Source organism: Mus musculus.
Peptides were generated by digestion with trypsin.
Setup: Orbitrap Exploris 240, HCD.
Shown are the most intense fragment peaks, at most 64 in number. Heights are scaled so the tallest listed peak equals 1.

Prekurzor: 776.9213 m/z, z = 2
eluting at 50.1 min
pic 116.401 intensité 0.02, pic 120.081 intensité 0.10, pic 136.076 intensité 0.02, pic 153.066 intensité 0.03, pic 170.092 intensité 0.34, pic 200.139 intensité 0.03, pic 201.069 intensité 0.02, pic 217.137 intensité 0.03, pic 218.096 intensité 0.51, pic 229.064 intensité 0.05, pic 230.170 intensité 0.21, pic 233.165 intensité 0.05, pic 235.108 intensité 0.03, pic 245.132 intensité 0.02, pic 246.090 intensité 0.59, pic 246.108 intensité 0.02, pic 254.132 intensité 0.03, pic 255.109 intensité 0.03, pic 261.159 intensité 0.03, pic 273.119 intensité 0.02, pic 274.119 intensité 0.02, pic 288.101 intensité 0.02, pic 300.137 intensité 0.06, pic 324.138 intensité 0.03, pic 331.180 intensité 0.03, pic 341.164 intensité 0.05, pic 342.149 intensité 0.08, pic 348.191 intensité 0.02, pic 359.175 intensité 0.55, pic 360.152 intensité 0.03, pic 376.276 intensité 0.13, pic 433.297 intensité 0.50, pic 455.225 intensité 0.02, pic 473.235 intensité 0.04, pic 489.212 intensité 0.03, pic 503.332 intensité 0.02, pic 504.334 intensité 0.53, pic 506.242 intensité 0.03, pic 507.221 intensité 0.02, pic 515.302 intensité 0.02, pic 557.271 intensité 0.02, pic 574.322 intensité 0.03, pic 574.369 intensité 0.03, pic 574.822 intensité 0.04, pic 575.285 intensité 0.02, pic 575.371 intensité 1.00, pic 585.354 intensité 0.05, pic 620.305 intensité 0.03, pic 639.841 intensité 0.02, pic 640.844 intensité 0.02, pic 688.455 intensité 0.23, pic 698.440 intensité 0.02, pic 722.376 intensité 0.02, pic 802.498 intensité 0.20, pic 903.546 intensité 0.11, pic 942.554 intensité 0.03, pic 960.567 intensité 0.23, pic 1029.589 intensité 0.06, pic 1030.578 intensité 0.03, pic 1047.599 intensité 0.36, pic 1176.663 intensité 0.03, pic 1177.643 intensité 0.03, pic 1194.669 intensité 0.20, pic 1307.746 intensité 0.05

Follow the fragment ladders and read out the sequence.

The 2+ precursor at m/z 776.9213 corresponds to a neutral mass of 1551.828 Da.

y fragments, read from the C-terminus, starting with one water and one proton (19.018):
y1 376.276: +357.258 = K(+229.16)
y2 433.297: +57.021 = G
y3 504.334: +71.037 = A
y4 575.371: +71.037 = A
y5 688.455: +113.084 = L/I
y6 802.498: +114.043 = N
y7 903.546: +101.048 = T
y8 960.567: +57.021 = G
y9 1047.599: +87.032 = S
y10 1194.669: +147.070 = F
y11 1307.746: +113.077 = L/I
From the last y ion up to MH+: 245.09 = tentatively M + N, order unknown

For the b series, read from the N-terminus and start from a proton (1.007):
b2 246.090: +245.083 = tentatively M + N, order unknown
b3 359.175: +113.085 = L/I
b4 506.242: +147.067 = F

Combined: [245.083]LFSGTNLAAGK(+229.16). These steps give only the mass of each gap. Leu and Ile weigh the same, so both are written L.

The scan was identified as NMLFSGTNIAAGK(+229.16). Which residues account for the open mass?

NM accounts for the 245.083 gap (calc. 245.083).
Calculated mass 1551.828 Da; observed 1551.828 Da.

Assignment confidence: 99%
Ions assigned: 120.08 is F immonium; 217.14 is ML-CO internal; 218.10 is a2; 229.06 is b2-NH3; 230.17 is intact tag; 233.17 is LF-CO internal; 235.11 is FS internal; 245.13 is ML internal; 246.09 is b2; 246.11 is SGT internal; 255.11 is GTN-H2O internal; 261.16 is LF internal; 273.12 is GTN internal; 331.18 is a3; 341.16 is b3-H2O; 342.15 is b3-NH3; 348.19 is LFS internal; 359.18 is b3; 360.15 is SGTN internal; 376.28 is y1; 433.30 is y2; 489.21 is b4-NH3; 504.33 is y3; 506.24 is b4; 515.30 is y9-H2O++; 575.37 is y4; 688.46 is y5; 802.50 is y6; 903.55 is y7; 942.55 is y8-H2O; 960.57 is y8; 1029.59 is y9-H2O; 1030.58 is y9-NH3; 1047.60 is y9; 1176.66 is y10-H2O; 1177.64 is y10-NH3; 1194.67 is y10; 1307.75 is y11